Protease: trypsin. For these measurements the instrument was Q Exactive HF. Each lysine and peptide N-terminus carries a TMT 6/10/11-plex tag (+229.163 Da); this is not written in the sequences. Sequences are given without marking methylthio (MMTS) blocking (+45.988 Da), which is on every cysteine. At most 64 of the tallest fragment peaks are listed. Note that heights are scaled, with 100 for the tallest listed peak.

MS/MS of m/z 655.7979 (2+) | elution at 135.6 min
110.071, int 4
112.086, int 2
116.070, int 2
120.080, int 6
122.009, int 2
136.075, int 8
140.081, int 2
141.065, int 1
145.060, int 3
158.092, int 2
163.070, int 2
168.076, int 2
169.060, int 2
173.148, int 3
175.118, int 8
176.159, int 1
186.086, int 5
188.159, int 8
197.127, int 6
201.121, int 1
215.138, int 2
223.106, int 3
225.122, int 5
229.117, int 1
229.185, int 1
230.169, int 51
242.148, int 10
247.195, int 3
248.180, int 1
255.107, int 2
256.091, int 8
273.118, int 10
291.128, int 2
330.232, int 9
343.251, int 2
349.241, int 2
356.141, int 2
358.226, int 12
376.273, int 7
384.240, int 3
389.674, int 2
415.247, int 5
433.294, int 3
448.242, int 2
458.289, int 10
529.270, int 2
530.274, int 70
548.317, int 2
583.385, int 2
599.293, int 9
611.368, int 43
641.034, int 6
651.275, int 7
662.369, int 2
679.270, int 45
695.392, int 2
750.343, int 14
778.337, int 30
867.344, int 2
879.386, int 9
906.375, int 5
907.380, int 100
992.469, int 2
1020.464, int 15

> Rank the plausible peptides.
1. QGDCVELQGS	99%

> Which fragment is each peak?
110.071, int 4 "?"
112.086, int 2 "?"
116.070, int 2 "?"
120.080, int 6 "?"
122.009, int 2 "?"
136.075, int 8 "?"
140.081, int 2 "?"
141.065, int 1 "?"
145.060, int 3 "y2-18"
158.092, int 2 "int(QG-28)"
163.070, int 2 "y2"
168.076, int 2 "?"
169.060, int 2 "?"
173.148, int 3 "?"
175.118, int 8 "?"
176.159, int 1 "?"
186.086, int 5 "int(QG)"
188.159, int 8 "?"
197.127, int 6 "?"
201.121, int 1 "int(VE-28)"
215.138, int 2 "?"
223.106, int 3 "?"
225.122, int 5 "?"
229.117, int 1 "int(VE)"
229.185, int 1 "?"
230.169, int 51 "whole tag"
242.148, int 10 "int(LQ)"
247.195, int 3 "?"
248.180, int 1 "?"
255.107, int 2 "?"
256.091, int 8 "?"
273.118, int 10 "y3-18"
291.128, int 2 "y3"
330.232, int 9 "a1"
343.251, int 2 "?"
349.241, int 2 "?"
356.141, int 2 "?"
358.226, int 12 "b1"
376.273, int 7 "?"
384.240, int 3 "?"
389.674, int 2 "?"
415.247, int 5 "b2"
433.294, int 3 "?"
448.242, int 2 "?"
458.289, int 10 "?"
529.270, int 2 "?"
530.274, int 70 "b3"
548.317, int 2 "?"
583.385, int 2 "?"
599.293, int 9 "?"
611.368, int 43 "?"
641.034, int 6 "?"
651.275, int 7 "a4"
662.369, int 2 "?"
679.270, int 45 "b4"
695.392, int 2 "?"
750.343, int 14 "a5"
778.337, int 30 "b5"
867.344, int 2 "?"
879.386, int 9 "a6"
906.375, int 5 "?"
907.380, int 100 "b6"
992.469, int 2 "a7"
1020.464, int 15 "b7"

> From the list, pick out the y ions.
y2 and y3.

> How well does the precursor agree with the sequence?
The mass error is -2.5 ppm, as the calculated m/z is 655.7995.

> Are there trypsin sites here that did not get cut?
None present.

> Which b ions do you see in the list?
b1, b2, b3, b4, b5, b6 and b7.